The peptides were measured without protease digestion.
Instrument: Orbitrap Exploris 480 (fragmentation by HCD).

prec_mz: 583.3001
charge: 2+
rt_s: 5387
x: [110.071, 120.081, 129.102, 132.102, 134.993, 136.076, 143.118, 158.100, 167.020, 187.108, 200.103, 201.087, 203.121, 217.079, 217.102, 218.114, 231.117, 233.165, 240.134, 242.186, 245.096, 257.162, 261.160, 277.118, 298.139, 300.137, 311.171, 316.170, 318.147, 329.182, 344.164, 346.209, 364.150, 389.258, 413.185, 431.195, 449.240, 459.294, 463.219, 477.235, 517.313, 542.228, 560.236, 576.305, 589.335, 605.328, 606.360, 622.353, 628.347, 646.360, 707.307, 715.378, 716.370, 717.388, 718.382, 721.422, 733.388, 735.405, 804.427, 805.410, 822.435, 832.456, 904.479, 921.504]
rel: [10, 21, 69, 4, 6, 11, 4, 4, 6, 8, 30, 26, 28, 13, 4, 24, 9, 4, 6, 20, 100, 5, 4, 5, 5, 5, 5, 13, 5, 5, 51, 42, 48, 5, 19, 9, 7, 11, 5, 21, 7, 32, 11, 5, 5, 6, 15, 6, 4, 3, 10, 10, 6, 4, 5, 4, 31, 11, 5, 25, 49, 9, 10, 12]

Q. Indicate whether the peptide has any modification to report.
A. Yes, acetylation on the N-terminus.

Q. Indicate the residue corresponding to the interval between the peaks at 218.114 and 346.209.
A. The residue matching the gap of 128.095 is lysine (K), residue mass 128.095.

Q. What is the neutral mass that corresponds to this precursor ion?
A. Computed: 1164.586 Da. Method: (m/z − 1.00728) × 2.

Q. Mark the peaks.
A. 218.114 (y_2 +QA); 346.209 (y_3 +K); 459.294 (y_4 +L); 606.360 (y_5 +F); 735.405 (y_6 +E); 822.435 (y_7 +S); 921.504 (y_8 +V); 245.096 (b_2 +(+42.01)-AM); 344.164 (b_3 +V); 431.195 (b_4 +S); 560.236 (b_5 +E); 707.307 (b_6 +F); 200.103 (y_2-H2O); 201.087 (y_2-NH3); 329.182 (y_3-NH3); 589.335 (y_5-NH3); 717.388 (y_6-H2O); 718.382 (y_6-NH3); 804.427 (y_7-H2O); 805.410 (y_7-NH3); 904.479 (y_8-NH3); 413.185 (b_4-H2O); 542.228 (b_5-H2O); 217.102 (a_2); 316.170 (a_3); 187.108 (internal VS); 203.121 (internal MV-CO); 231.117 (internal MV); 233.165 (internal FL-CO); 242.186 (internal LK); 257.162 (internal KQ); 261.160 (internal FL); 277.118 (internal EF); 300.137 (internal MVS-H2O); 318.147 (internal MVS); 364.150 (internal SEF); 389.258 (internal FLK); 463.219 (internal VSEF); 477.235 (internal SEFL); 517.313 (internal FLKQ); 120.081 (imm F)

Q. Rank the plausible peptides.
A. (+42.01)-AMVSEFLKQA
Certainty: near certain, 99%

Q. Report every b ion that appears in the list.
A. b2, b3, b4, b5 and b6.

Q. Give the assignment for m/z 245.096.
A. The peak at m/z 245.096 belongs to b_2, i.e. the first 2 residues (AM), charge 1+.

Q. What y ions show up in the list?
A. y2, y3, y4, y5, y6, y7 and y8.

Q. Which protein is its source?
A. Annexin A1 (ANXA1, P04083, Homo sapiens), residues 2 to 11.